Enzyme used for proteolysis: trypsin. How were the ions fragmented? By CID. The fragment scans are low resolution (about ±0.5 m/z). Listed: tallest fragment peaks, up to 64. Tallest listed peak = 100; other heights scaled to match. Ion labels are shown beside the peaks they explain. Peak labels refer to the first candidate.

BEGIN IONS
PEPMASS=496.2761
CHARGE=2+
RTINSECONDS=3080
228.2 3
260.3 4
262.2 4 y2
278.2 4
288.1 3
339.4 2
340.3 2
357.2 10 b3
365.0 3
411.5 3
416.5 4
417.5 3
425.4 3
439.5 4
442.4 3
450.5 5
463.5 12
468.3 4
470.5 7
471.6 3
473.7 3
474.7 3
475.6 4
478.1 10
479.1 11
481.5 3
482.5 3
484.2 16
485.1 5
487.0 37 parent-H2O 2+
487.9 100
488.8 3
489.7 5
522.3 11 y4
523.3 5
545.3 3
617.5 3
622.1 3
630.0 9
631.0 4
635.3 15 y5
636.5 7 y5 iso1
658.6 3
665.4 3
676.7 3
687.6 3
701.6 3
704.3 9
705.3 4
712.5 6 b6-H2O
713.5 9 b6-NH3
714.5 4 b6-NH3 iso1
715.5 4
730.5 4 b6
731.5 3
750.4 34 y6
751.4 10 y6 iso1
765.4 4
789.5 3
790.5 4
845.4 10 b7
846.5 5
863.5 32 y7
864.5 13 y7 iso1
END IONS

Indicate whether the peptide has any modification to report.
The answer is no.

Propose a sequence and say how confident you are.
KIDLPYDK
Confidence in the match: 99%